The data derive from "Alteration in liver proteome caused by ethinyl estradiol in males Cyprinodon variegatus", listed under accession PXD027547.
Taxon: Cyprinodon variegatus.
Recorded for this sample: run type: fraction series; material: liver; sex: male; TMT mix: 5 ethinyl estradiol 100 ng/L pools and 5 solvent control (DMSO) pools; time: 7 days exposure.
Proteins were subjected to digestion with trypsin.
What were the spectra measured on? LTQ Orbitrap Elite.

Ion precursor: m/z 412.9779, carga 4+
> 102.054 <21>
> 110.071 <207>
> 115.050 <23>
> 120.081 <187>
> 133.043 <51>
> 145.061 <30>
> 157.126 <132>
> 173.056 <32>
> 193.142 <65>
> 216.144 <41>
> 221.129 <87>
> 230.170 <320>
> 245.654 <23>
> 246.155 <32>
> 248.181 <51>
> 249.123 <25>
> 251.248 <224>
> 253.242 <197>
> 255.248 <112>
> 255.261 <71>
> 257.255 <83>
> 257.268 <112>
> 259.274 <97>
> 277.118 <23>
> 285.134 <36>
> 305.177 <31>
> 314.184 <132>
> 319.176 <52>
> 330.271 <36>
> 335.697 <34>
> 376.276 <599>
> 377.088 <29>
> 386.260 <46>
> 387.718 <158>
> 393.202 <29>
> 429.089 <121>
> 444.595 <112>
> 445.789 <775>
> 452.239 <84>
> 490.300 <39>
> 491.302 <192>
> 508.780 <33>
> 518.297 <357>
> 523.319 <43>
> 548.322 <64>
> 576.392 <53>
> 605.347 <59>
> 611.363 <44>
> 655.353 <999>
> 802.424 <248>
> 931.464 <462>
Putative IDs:
* C[Carbamidomethyl]K[TMT6plex]HFELGGDK[TMT6plex] 0.99
Modified residues: carbamidomethylation on C1, a TMT 6/10/11-plex tag on K2 and a TMT 6/10/11-plex tag on K10; Intensity explained: 57%; Bonds covered: 8 of 9; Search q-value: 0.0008; Neutral mass: 1647.882 Da; Residues the ladder does not order: C1-K2
Matched peaks:
102.054 → Imm-E
110.071 → Imm-H
115.050 → GG internal
120.081 → Imm-F
133.043 → a(1)
145.061 → GD-CO internal
173.056 → GD internal
230.170 → whole tag
246.155 → y(2)++
249.123 → FE-CO internal
277.118 → FE internal
285.134 → HF internal
319.176 → b(3)-H2O++
376.276 → y(1)
393.202 → b(4)-NH3++
490.300 → a(2)
491.302 → y(2)
518.297 → b(2)
548.322 → y(3)
605.347 → y(4)
655.353 → b(3)
802.424 → b(4)
931.464 → b(5)